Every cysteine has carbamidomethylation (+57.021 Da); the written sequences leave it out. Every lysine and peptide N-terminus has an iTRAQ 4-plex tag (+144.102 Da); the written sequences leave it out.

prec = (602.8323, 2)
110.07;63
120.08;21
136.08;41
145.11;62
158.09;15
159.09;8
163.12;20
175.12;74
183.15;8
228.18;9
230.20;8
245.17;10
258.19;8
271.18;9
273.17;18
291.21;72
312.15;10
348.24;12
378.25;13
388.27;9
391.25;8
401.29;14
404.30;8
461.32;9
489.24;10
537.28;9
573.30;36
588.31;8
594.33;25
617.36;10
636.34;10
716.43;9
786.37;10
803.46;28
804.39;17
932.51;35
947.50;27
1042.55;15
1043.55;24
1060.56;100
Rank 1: QESVSELLR (prob. 90%)
PTMs: only the fixed ones
Monoisotopic mass: 1203.6581 Da
Mass error: -6.7 ppm
Intensity explained: 39%
Taxon: Mus musculus
Neutral mass: 1203.650 Da
Stretches of unproven order: S5-E6
Interpreted peaks: y1 175.12, whole tag 145.11, y8 932.51, y7 803.46, precursor-NH3++ 594.33, b1 273.17, b6 804.39, y1-NH3 158.09, y3 401.29, b6-H2O 786.37, b3 489.24, a1 245.17, y5 617.36, y2-NH3 271.18, y6 716.43, b4 588.31

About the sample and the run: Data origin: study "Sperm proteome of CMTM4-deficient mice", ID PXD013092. The biological material was derived from Mus musculus. For digestion, trypsin was used. Mass spectrometer: Q Exactive.